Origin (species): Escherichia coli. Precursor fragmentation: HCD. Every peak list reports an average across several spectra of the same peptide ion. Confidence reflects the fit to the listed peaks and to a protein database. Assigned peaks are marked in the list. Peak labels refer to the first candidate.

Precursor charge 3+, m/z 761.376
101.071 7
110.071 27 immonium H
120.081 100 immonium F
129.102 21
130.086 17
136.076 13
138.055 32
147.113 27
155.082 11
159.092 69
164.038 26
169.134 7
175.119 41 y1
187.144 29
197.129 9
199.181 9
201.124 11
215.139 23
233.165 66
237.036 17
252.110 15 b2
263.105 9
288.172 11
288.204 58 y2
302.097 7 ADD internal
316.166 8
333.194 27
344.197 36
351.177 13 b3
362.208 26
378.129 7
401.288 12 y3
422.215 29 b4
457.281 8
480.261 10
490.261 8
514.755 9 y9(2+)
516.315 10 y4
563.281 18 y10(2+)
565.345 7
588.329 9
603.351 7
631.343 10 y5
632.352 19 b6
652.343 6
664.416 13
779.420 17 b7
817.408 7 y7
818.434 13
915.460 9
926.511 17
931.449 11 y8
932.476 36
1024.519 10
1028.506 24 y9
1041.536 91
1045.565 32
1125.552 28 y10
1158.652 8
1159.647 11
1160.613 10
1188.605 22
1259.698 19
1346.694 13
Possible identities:
* HNVAPIFIC[Hex]PPNADDDLLR | very strong, 99%
Explained intensity: 34%
Protein's organism: Escherichia coli